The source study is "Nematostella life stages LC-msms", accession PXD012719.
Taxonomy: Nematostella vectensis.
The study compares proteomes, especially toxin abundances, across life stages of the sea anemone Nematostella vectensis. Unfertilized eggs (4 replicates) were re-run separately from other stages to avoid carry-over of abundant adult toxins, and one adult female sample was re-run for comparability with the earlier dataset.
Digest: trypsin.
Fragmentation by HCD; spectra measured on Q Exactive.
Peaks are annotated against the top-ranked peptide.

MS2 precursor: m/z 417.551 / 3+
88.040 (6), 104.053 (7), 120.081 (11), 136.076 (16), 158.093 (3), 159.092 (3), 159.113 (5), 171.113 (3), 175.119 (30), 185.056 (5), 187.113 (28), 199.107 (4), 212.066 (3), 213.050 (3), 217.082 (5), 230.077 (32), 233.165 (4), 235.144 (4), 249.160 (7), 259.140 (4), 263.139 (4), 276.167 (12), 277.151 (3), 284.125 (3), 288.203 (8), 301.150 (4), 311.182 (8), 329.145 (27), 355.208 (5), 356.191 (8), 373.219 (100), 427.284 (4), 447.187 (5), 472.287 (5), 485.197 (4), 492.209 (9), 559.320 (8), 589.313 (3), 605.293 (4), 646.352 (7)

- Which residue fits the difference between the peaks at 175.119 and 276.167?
  With a residue mass of 101.048, threonine (T) matches the gap of 101.048.

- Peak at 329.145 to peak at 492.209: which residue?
  The difference is 163.064, which corresponds to tyrosine (Y), residue mass 163.063.

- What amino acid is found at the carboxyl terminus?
  Residue: arginine (R).

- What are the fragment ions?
  y1 +R: 175.119
y2 +T: 276.167
y3 +P: 373.219
y3^2+: 187.113
y4 +V: 472.287
y5 +S: 559.320
y6 +S: 646.352
b2 +DN: 230.077
b3 +V: 329.145
b4 +Y: 492.209
b5 +L: 605.293
y1-NH3: 158.093
y2-NH3: 259.140
y3-H2O: 355.208
y3-NH3: 356.191
b2-H2O: 212.066
b2-NH3: 213.050
a1: 88.040
a3: 301.150
internal-PT-CO: 171.113
internal-PT: 199.107
internal-VY-CO: 235.144
internal-VY: 263.139
Imm-Y: 136.076

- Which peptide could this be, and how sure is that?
  DNVYLSSVPTR
Estimated confidence: confident, 99%

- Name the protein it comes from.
  3-keto-disaccharide hydrolase domain-containing protein (NEMVEDRAFT_v1g246689, A7SQ30), residues 527 to 537.

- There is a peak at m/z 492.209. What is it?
  The identity of the m/z 492.209 peak is b4: the first 4 residues (DNVY), charge 1+.

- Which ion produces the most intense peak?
  The m/z 373.219 peak is y3, meaning the last 3 residues (PTR), charge 1+.